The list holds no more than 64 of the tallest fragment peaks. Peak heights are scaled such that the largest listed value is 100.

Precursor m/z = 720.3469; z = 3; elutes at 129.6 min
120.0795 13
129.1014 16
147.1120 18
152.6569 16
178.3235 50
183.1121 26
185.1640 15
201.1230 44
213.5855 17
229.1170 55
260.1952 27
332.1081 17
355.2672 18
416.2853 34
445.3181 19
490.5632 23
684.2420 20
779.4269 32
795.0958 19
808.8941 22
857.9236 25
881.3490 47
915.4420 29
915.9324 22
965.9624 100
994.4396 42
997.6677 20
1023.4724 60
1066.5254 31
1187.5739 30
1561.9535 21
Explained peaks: y1 (147.1120), y2 (260.1952), y4 (416.2853), y7 (779.4269), y10 (1066.5254), y16++ (857.9236), y17++ (915.4420), y18++ (965.9624), y19++ (1023.4724), b2 (229.1170), b8 (881.3490), b9 (994.4396), y1-H2O (129.1014), a2 (201.1230), internal DTD (332.1081)
Top candidate: LDTDDDLAIVGTEAYEGVIK with a sodium ion in place of a proton (+21.982 Da); the site is not settled
Confidence: fairly confident, 90%
Protein match: S-layer protein (slp, Q6M088) | Residues: 263-282 | Organism: Methanococcus maripaludis

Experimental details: Source organism: Methanococcus maripaludis. The sample: material: Strep-Tactin affinity-purified protein complexes. Proteins were digested with trypsin. Spectra were acquired on Orbitrap Fusion Lumos.